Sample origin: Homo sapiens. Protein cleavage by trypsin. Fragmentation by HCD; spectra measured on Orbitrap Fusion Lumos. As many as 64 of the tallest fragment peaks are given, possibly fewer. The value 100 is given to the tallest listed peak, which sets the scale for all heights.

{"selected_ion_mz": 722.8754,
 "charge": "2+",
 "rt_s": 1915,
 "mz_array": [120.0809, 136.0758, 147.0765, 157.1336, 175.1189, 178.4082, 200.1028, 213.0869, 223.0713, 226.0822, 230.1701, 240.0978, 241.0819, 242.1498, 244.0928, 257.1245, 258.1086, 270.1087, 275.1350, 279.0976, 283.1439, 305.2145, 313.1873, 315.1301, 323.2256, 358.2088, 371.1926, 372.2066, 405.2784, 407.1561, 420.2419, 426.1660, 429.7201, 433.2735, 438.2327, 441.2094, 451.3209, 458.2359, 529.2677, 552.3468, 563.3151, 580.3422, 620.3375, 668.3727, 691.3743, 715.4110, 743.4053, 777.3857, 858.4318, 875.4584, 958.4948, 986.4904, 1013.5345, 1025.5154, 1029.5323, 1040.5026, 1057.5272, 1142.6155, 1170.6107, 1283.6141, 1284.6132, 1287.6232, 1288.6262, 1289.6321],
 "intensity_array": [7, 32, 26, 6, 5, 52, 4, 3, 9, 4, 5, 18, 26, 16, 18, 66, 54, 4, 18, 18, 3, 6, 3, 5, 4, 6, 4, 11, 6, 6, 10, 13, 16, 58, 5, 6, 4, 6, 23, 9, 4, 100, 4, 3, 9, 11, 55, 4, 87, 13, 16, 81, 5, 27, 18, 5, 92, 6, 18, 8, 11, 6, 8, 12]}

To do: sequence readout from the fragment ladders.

With m/z 722.8754 and charge 2+, the precursor has a neutral mass of 1443.736 Da.

Reading from the N-terminal end, the b series starts at a proton (1.007):
b1 433.2735: +432.2662 = Q with the terminal +304.21
b2 580.3422: +147.0687 = F
b3 743.4053: +163.0631 = Y
b4 858.4318: +115.0265 = D
b5 986.4904: +128.0586 = Q
b6 1057.5272: +71.0368 = A
b7 1170.6107: +113.0835 = L/I
From the last b ion to the whole peptide (MH+ - H2O): 256.12 = perhaps Q + Q

The steps fix (tmtpro)-QFYDQAL{256.12}, where a mass stands for residues that they leave open. Any L could be I.

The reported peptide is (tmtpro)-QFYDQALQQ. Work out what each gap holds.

- QQ: calculated 256.117, observed 256.12
Total: 1443.732 Da calculated, 1443.736 Da from the precursor.

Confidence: 99%
Fragment ions: imm(F) = 120.0809, imm(Y) = 136.0758, y1 = 147.0765, int(QA) = 200.1028, int(LQ) = 242.1498, int(DQ) = 244.0928, y2-H2O = 257.1245, y2-NH3 = 258.1086, y2 = 275.1350, int(YD) = 279.0976, cleaved tag = 305.2145, int(QAL) = 313.1873, int(DQA) = 315.1301, y3-NH3 = 371.1926, a1 = 405.2784, int(YDQ) = 407.1561, int(FYD) = 426.1660, b1 = 433.2735, a2 = 552.3468, b2-NH3 = 563.3151, b2 = 580.3422, a3 = 715.4110, b3 = 743.4053, b4 = 858.4318, a5 = 958.4948, b5 = 986.4904, a6 = 1029.5323, b6-NH3 = 1040.5026, b6 = 1057.5272, a7 = 1142.6155, b7 = 1170.6107